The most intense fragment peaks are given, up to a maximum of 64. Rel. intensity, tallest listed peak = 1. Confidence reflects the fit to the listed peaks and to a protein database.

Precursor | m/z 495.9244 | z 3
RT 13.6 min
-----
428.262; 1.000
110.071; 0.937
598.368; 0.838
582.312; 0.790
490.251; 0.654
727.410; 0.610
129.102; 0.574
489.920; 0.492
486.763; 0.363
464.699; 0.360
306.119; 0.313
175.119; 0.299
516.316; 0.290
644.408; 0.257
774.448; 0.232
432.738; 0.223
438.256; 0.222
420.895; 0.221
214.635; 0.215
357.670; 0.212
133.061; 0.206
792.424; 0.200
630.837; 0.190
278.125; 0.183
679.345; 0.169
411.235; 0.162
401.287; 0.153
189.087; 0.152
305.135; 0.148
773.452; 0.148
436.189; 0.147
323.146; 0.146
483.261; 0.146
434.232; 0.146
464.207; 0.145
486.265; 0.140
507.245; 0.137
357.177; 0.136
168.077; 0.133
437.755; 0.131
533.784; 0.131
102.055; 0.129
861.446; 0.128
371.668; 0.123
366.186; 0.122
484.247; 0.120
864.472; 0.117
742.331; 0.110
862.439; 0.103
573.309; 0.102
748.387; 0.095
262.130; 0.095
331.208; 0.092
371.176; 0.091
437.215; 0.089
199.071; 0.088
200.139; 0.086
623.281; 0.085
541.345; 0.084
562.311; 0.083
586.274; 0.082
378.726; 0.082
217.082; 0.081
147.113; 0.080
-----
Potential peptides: {"QGHPTTHEGLPGVR": "99%"}
Modified residues: none
Elemental formula: C63H100N22O20
Mass error: +2.0 ppm
Intensity explained: 62%
Cleavages seen: 11 of 13
Protein: Transketolase (Celly_0398, F0RIA7)
Position in protein: 101-114
Peptide ends: one end was not made by the enzyme
Residues the ladder does not order: Q1-G2, G12-V13
Marked peaks: 102.055 E immonium, 110.071 H immonium, 168.077 b2-H2O, 175.119 y1, 214.635 y4^2, 305.135 b3-H2O, 306.119 b3-NH3, 323.146 b3, 331.208 y3, 371.176 b7-H2O^2, 371.668 b7-NH3^2, 411.235 y4-NH3, 428.262 y4, 432.738 y8^2, 434.232 y12^3, 436.189 b8-NH3^2, 437.215 int(HPTT), 464.207 b9-H2O^2, 464.699 b9-NH3^2, 483.261 y9^2, 489.920 precursor-H2O^3, 490.251 precursor-NH3^3, 533.784 y10^2, 541.345 y5, 573.309 y11-H2O^2, 582.312 y11^2, 598.368 y6, 623.281 int(PTTHEG), 727.410 y7, 742.331 b7-NH3, 864.472 y8

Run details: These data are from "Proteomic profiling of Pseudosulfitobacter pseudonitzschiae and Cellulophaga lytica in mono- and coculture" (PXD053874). Organisms in this study: Cellulophaga lytica and Pseudosulfitobacter pseudonitzschiae. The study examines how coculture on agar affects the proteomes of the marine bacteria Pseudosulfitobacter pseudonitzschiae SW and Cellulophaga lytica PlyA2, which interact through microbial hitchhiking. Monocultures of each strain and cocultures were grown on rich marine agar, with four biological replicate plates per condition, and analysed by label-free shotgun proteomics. Recorded for this sample: material: cells from agar colonies; medium: RMAR agar (1.2% agar). Peptides were generated by digestion with trypsin. These are HCD spectra acquired on Orbitrap Exploris 480.